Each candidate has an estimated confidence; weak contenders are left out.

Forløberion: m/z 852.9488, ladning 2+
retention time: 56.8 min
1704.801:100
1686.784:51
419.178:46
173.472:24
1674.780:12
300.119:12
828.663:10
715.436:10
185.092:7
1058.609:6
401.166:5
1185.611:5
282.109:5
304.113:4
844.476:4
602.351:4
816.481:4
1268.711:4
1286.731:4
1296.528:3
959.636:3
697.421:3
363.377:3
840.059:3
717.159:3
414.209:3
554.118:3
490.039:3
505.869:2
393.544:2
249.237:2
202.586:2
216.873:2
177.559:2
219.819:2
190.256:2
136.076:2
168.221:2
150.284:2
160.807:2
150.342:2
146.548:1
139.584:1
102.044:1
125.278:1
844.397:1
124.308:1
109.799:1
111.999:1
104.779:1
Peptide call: TLTGKTITLEVEPSDT, fairly high, 90%
Mods: none; Formula: C73H125N17O29; Error: +0.1 ppm; Explained intensity: 28%; Backbone bonds with an ion: 5 of 15; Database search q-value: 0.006; Measured neutral mass: 1703.883 Da; Residues whose order the peaks leave open: T1-T6, L9-E10, V11-E12, P13-T16
Annotated peaks:
1704.801:100 "unassigned"
1686.784:51 "unassigned"
419.178:46 "y4"
173.472:24 "unassigned"
1674.780:12 "unassigned"
300.119:12 "int. PSD"
828.663:10 "unassigned"
715.436:10 "b7"
185.092:7 "unassigned"
1058.609:6 "b10"
401.166:5 "y4-H2O"
1185.611:5 "unassigned"
282.109:5 "int. PSD-H2O"
304.113:4 "y3-H2O"
844.476:4 "unassigned"
602.351:4 "b6"
816.481:4 "b8"
1268.711:4 "b12-H2O"
1286.731:4 "b12"
1296.528:3 "unassigned"
959.636:3 "unassigned"
697.421:3 "b7-H2O"
363.377:3 "unassigned"
840.059:3 "unassigned"
717.159:3 "unassigned"
414.209:3 "unassigned"
554.118:3 "unassigned"
490.039:3 "unassigned"
505.869:2 "unassigned"
393.544:2 "unassigned"
249.237:2 "unassigned"
202.586:2 "unassigned"
216.873:2 "unassigned"
177.559:2 "unassigned"
219.819:2 "unassigned"
190.256:2 "unassigned"
136.076:2 "unassigned"
168.221:2 "unassigned"
150.284:2 "unassigned"
160.807:2 "unassigned"
150.342:2 "unassigned"
146.548:1 "unassigned"
139.584:1 "unassigned"
102.044:1 "unassigned"
125.278:1 "unassigned"
844.397:1 "unassigned"
124.308:1 "unassigned"
109.799:1 "unassigned"
111.999:1 "unassigned"
104.779:1 "unassigned"

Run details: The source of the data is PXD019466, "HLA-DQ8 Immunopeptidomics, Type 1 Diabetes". Sample from Homo sapiens. Cells lysed, HLA-DQ purified with anti-DQ antibody (SPV-L3), peptides eluted with acetic acid, RP-HPLC fractionated, concatenated fractions analysed by nanoLC on Orbitrap Fusion, data-dependent acquisition. Sample preparation did not include digestion with a protease. Source instrument: Orbitrap Fusion.